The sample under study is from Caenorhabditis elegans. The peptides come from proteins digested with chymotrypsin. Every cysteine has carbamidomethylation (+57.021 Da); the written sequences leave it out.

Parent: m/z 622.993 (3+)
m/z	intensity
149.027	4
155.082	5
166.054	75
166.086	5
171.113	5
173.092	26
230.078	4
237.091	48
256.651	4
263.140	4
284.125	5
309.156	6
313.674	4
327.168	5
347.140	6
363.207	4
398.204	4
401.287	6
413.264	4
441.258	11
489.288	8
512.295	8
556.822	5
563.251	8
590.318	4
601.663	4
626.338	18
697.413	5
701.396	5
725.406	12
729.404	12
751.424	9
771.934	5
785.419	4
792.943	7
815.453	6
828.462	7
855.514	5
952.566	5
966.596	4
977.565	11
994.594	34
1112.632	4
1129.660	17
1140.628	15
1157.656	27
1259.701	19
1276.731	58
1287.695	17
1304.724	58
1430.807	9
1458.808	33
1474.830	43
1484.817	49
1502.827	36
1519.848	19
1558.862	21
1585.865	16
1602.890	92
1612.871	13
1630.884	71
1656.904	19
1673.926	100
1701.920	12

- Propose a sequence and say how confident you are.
  RGNLANVIRYFPTQAM[Oxidation]
Reliability: 0.99
Close rivals: none found

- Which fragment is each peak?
  166.054 y1 | 237.091 y2 | 563.251 y5 | 441.258 b4 | 512.295 b5 | 256.651 b5²⁺ | 626.338 b6 | 313.674 b6²⁺ | 725.406 b7 | 363.207 b7²⁺ | 994.594 b9 | 1157.656 b10 | 1304.724 b11 | 701.396 b12²⁺ | 1502.827 b13 | 1630.884 b14 | 1701.920 b15 | 173.092 y2-CH4SO | 347.140 y3-H2O | 977.565 b9-NH3 | 489.288 b9-NH3²⁺ | 1140.628 b10-NH3 | 1287.695 b11-NH3 | 1484.817 b13-H2O | 1612.871 b14-H2O | 413.264 a4 | 697.413 a7 | 966.596 a9 | 1129.660 a10 | 1276.731 a11 | 1474.830 a13 | 1602.890 a14 | 1673.926 a15 | 601.663 parent-CH4SO³⁺ | 309.156 internal-PTQ-H2O | 327.168 internal-PTQ | 398.204 internal-PTQA